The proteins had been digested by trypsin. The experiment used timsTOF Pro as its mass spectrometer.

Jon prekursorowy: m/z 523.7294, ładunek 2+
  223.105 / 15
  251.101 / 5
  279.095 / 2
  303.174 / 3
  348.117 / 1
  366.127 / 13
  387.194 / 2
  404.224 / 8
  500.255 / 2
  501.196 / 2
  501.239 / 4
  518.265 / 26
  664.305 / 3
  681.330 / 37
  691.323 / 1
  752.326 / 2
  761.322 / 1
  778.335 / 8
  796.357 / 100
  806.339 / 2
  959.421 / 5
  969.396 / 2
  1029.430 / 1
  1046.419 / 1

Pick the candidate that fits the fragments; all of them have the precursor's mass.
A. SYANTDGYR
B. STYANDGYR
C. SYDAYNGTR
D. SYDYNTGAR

Candidate D. Matches (b and y ions) = 3 for A, 1 for B, 5 for C and 8 for D.

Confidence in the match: 99%
Peak identities:
223.105,a2
251.101,b2
279.095,internal YD
303.174,y3
348.117,b3-18
366.127,b3
387.194,y4-17
404.224,y4
500.255,y5-18
501.239,y5-17
518.265,y5
664.305,y6-17
681.330,y6
778.335,y7-18
796.357,y7
959.421,y8